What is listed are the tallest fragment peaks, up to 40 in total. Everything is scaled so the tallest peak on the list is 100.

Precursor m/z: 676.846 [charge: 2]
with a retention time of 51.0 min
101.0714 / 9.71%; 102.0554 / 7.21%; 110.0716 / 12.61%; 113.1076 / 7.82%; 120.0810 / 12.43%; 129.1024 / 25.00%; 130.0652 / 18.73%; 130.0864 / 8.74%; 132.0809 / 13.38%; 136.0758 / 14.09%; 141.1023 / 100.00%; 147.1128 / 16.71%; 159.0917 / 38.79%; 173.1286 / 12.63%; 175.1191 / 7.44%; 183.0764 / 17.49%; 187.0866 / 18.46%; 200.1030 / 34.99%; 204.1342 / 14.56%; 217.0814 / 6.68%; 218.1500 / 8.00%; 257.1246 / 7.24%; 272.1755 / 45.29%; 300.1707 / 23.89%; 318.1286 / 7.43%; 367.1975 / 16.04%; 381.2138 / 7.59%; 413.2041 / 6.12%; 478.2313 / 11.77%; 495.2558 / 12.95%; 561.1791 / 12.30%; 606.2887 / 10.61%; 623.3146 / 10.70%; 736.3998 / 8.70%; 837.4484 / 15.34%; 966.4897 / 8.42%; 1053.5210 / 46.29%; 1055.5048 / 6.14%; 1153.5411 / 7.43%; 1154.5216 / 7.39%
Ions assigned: {"101.0714": "imm. Q", "102.0554": "imm. E", "129.1024": "y1-H2O+", "130.0864": "y1-NH3+", "136.0758": "imm. Y", "147.1128": "y1+", "159.0917": "imm. W", "204.1342": "y2+", "217.0814": "internal SE", "257.1246": "internal QQ", "272.1755": "a2+", "300.1707": "b2+", "318.1286": "internal SET", "367.1975": "y3+", "478.2313": "y4-NH3+", "495.2558": "y4+", "606.2887": "y5-NH3+", "623.3146": "y5+", "736.3998": "y6+", "837.4484": "y7+", "966.4897": "y8+", "1053.5210": "y9+"}
Best candidate: IWSETLQQYGK (confidence 0.99)
Modifications: none
Elemental formula: C62H93N15O19
Intensity explained: 54%
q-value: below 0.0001
Order not fixed by the main ion series: I1-W2

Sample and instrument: The sample is from Drosophila melanogaster. The proteins were cleaved with trypsin. Acquisition: HCD on Q Exactive.